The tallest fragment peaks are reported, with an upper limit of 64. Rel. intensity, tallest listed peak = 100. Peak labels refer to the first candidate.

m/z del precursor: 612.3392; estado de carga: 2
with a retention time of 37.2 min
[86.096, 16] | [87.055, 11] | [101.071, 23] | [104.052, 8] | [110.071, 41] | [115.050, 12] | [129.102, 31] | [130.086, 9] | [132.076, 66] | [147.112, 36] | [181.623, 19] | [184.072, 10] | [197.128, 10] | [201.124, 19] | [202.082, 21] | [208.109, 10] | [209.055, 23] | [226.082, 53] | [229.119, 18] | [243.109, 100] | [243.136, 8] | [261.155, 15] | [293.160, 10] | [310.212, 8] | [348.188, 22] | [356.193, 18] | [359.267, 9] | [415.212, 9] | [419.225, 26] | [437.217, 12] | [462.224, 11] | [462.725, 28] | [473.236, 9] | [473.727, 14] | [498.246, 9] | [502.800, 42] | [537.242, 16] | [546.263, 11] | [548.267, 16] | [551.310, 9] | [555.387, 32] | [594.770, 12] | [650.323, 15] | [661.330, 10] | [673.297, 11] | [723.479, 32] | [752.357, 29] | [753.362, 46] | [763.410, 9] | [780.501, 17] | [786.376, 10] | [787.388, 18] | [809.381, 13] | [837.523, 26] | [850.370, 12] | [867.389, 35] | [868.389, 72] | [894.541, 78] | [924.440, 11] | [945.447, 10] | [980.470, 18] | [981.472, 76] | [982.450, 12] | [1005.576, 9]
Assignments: immonium L/I (86.096), immonium N (87.055), immonium Q (101.071), y1-H2O (129.102), y1-NH3 (130.086), y1 (147.112), b2-H2O (184.072), b2 (202.082), internal QGG (243.109), internal PVL (310.212), y3 (359.267), y5 (555.387), y7 (723.479), y8 (780.501), y9 (837.523), y10 (894.541), y11-NH3 (1005.576)
Sequences that fit:
1. SNQGGGPAPVLVK	secure
PTMs: none | Calculated mass: 1222.6670 Da | Precursor error: -2.6 ppm | Backbone bonds with an ion: 8 of 12 | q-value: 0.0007 | Specificity: one end was not made by the enzyme | Order not fixed by the main ion series: S1-N2, P7-A8, P9-V10, L11-V12

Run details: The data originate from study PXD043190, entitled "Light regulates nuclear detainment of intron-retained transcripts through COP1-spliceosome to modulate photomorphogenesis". Material from Arabidopsis thaliana was analysed. The protein sample was treated with trypsin for digestion. Instrument = Orbitrap Fusion; fragmentation = HCD.